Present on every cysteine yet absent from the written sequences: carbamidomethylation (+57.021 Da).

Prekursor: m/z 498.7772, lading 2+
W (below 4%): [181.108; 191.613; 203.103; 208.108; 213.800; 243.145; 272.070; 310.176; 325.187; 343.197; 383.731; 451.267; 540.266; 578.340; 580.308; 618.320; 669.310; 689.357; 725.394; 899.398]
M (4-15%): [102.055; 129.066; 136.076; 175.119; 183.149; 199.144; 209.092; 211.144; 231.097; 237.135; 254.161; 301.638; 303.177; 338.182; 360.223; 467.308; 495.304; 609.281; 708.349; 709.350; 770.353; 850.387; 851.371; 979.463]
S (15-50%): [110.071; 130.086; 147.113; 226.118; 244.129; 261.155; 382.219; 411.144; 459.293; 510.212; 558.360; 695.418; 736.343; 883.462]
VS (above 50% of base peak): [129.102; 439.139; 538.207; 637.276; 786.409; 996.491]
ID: LPPAVSEQR (85%)
PTMs: none; Formula: C43H73N13O14; Error: -0.1 ppm; Intensity explained: 10%; Backbone bonds with an ion: 6 of 8; Protein: Integrin beta-like protein 1 (XELAEV_18015636mg, A0A974HWL7); Position in protein: 40-48; Taxon: Xenopus laevis; Neutral mass: 995.540 Da
Fragment matches:
  102.055 imm. E
  175.119 y1
  183.149 a2
  211.144 b2
  303.177 y2
  618.320 y5
  689.357 y6
  786.409 y7
  883.462 y8

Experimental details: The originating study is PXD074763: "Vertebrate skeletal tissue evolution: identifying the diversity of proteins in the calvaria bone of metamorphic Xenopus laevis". Source organism: Xenopus laevis. The sample: material: calvaria bone (frontoparietal); time: stage NF60 (metamorphic tadpole). Digestion enzyme: trypsin. MS used: Q Exactive HF-X. Multiply charged fragments may be listed at their singly charged m/z, since the data were charge-deconvoluted.